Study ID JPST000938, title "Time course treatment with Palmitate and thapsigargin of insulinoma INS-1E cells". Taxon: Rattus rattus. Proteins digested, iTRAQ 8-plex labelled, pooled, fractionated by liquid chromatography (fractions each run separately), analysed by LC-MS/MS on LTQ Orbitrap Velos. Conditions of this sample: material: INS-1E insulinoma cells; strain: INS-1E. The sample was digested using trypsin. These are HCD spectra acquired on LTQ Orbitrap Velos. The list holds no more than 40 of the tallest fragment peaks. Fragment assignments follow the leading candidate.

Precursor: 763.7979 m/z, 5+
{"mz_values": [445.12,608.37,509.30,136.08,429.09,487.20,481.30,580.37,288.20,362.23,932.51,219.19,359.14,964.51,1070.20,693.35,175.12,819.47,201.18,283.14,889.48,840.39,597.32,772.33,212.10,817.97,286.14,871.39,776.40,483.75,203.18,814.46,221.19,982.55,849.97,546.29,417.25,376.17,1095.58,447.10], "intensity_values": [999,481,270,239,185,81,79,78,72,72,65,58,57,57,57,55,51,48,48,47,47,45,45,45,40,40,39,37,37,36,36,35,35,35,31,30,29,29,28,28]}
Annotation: 136.08 [Imm-Y], 175.12 [y(1)+], 212.10 [int PN], 286.14 [int VEG], 288.20 [y(2)+], 359.14 [int PNM[+15.9949]], 362.23 [b(1)+], 417.25 [y(3)+], 481.30 [a(2)+], 487.20 [int PNM[+15.9949]Q], 509.30 [b(2)+], 546.29 [y(4)+], 580.37 [a(3)+], 608.37 [b(3)+], 693.35 [y(5)+], 776.40 [y(6)-CH4SO+], 814.46 [y(10)++], 817.97 [y(11)-CH4SO++], 819.47 [b(5)+], 840.39 [y(6)+], 849.97 [y(11)++], 889.48 [y(7)-CH4SO+], 932.51 [y(13)-CH4SO++], 964.51 [y(13)++], 1095.58 [y(15)++]
Putative peptide: [+304.2054]-GFVPNM[+15.9949]QVEGVFYVNDALEK[+304.2054]LM[+15.9949]FEELR [99%]
Modifications: an iTRAQ 8-plex tag on the N-terminus, oxidation on M6, an iTRAQ 8-plex tag on K20 and oxidation on M22
Chemical formula: C159[13C]14H268N40[15N]2O50S2
Monoisotopic mass: 3813.9571 Da
Source protein: RNA-splicing ligase RtcB homolog (Rtcb, Q6AYT3)
Residues: 25-51
Observed mass: 3813.953 Da
Stretches of unproven order: P4-N5, M6-F12, Y13-V14, N15-D16, L18-L21